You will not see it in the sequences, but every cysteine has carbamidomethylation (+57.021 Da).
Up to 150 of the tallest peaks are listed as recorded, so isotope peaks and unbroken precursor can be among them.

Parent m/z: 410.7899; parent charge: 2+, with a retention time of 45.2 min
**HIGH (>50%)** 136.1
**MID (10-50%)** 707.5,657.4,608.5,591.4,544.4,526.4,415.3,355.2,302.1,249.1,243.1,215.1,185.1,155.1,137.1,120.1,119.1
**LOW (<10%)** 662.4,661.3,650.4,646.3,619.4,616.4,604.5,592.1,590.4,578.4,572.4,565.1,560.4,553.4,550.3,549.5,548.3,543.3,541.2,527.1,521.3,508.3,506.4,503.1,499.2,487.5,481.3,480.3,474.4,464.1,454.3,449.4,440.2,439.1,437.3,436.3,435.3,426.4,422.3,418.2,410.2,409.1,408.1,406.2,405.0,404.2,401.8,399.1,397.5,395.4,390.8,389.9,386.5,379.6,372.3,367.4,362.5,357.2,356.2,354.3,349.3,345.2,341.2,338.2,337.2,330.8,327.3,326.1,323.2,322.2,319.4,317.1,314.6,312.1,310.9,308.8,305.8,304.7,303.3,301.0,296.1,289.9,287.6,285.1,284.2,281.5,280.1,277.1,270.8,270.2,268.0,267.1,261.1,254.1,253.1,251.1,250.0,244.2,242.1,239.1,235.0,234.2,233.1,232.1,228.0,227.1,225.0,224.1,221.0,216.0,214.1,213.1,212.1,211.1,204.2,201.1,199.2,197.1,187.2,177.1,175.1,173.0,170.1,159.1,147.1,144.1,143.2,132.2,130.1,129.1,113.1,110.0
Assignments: y(1) +K[Label:13C(6)15N(2)] (155.1); y(2) +V (254.1); y(4) +LL (480.3); y(5) +Q (608.5); y(6) +V (707.5); b(2) +LV (213.1); b(3) +Q (341.2); b(4) +L (454.3); y(5)-NH3 (591.4); b(4)-H2O (436.3); b(5)-H2O (549.5); a(2) (185.1); y(4) iso1 (481.3)
Best hit: LVQLLVK[Label:13C(6)15N(2)], 90%
Molecular formula: C33[13C]6H73N7[15N]2O9
Calculated monoisotopic mass: 819.5673 Da
Precursor error: -2.5 ppm
Cleavages seen: 6 of 6
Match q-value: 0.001

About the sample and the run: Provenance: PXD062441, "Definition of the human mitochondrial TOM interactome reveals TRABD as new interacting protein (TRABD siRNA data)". In terms of species, the sample is from Homo sapiens. Experimental condition: strain: HEK293 Flp-In T-REx; material: whole cell lysate; medium: SILAC DMEM high glucose with 10% dialyzed FBS; time: 72 h after siRNA transfection; silac mix: TRABD siRNA versus non-targeting siRNA. Proteins were subjected to digestion with trypsin. These are HCD spectra acquired on Orbitrap Ascend. Low-resolution MS/MS; allow 0.5 m/z on fragment masses.